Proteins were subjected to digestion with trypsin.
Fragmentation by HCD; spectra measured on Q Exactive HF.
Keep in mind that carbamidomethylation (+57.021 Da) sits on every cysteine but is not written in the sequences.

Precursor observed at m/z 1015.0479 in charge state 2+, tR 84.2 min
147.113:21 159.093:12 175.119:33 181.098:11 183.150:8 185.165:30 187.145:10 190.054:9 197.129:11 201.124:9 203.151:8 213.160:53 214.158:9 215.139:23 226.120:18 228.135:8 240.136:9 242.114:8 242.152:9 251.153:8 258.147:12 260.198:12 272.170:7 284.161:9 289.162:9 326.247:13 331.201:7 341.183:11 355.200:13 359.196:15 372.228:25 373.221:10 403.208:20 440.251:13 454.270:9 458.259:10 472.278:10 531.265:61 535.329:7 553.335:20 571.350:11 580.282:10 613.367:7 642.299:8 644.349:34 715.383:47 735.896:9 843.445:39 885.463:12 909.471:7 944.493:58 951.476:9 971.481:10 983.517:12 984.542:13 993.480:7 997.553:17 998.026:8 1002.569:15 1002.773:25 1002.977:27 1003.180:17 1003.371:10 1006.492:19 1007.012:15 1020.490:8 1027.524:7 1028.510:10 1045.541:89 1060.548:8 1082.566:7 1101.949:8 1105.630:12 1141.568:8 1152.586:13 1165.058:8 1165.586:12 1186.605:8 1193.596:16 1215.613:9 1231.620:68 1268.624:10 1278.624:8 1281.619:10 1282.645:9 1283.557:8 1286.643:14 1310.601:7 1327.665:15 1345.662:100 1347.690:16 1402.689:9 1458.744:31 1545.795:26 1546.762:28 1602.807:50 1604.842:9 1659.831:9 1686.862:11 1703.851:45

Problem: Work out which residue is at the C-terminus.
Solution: Arginine, written R.

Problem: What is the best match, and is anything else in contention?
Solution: VLITGSLNWTTQAIQNNR (prob. 99%)

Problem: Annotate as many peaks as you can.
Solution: {"imm. W": 159.093, "y1": 175.119, "a2": 185.165, "internal IT-CO": 187.145, "internal IT-H2O": 197.129, "internal SL": 201.124, "b2": 213.160, "internal IQ-CO": 214.158, "internal IT": 215.139, "internal LN": 228.135, "internal GSL-H2O": 240.136, "internal IQ": 242.152, "internal GSL": 258.147, "y2": 289.162, "b3": 326.247, "internal ITGS": 359.196, "y3": 403.208, "y4": 531.265, "b6-H2O": 553.335, "b6": 571.350, "y5": 644.349, "y6": 715.383, "y7": 843.445, "y8": 944.493, "y9-H2O": 1027.524, "y9-NH3": 1028.510, "y9": 1045.541, "y10": 1231.620, "y11-H2O": 1327.665, "y11": 1345.662, "y12": 1458.744, "y13": 1545.795, "y14": 1602.807, "y15": 1703.851}

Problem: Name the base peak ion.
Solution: For m/z 1345.662, the assignment is y11: the last 11 residues (NWTTQAIQNNR), charge 1+.

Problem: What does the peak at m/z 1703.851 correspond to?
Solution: At m/z 1703.851 the ion is y15, which denotes the last 15 residues (TGSLNWTTQAIQNNR), charge 1+.

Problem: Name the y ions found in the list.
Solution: y1, y2, y3, y4, y5, y6, y7, y8, y9, y10, y11, y12, y13, y14 and y15.

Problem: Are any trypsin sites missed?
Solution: Missed cleavages: none.